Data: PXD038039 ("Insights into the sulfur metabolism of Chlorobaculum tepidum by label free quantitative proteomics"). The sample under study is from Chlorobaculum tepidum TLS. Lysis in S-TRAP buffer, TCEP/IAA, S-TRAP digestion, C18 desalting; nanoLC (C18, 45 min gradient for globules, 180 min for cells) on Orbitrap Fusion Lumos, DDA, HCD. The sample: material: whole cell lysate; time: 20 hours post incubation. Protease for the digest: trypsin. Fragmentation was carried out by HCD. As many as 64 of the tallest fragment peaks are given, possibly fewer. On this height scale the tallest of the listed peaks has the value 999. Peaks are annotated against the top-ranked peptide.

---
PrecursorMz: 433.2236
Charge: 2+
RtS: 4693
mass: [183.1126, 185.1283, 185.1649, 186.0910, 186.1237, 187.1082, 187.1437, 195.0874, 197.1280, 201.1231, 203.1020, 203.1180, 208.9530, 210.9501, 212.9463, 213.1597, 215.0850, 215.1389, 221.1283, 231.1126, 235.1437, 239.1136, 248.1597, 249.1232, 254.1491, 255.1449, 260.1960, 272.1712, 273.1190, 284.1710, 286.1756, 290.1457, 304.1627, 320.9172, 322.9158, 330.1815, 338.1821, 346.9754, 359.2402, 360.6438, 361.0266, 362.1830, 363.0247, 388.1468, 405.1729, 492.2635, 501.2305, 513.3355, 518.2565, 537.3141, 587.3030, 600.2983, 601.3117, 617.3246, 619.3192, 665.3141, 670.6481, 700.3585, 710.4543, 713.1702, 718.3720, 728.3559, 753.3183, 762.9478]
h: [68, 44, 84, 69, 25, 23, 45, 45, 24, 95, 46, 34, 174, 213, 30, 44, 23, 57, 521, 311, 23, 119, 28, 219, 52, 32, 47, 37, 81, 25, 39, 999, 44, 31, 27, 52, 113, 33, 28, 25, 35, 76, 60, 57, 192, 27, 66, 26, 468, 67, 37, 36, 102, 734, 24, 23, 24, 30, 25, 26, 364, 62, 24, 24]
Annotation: 183.11 is TV-H2O internal; 185.16 is VL-CO internal; 201.12 is TV internal; 213.16 is VL internal; 221.13 is a(2); 231.11 is b(2)-H2O; 249.12 is b(2); 273.12 is y(2)-NH3; 290.15 is y(2); 330.18 is b(3)-H2O; 388.15 is y(3)-NH3; 405.17 is y(3); 501.23 is y(4)-NH3; 518.26 is y(4); 600.30 is y(5)-NH3; 617.32 is y(5); 700.36 is y(6)-H2O; 718.37 is y(6)
Sequence: FTVLDDR
Confidence in the match: very strong, 99%
Mods: none
Monoisotopic mass: 864.4341 Da
Mass error: -1.7 ppm
Matched intensity: 67%
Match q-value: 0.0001
Source protein: Nitroreductase family protein (CT1150, Q8KDA4)
Position in protein: 126-132
Organism: Chlorobaculum tepidum
Neutral mass: 864.433 Da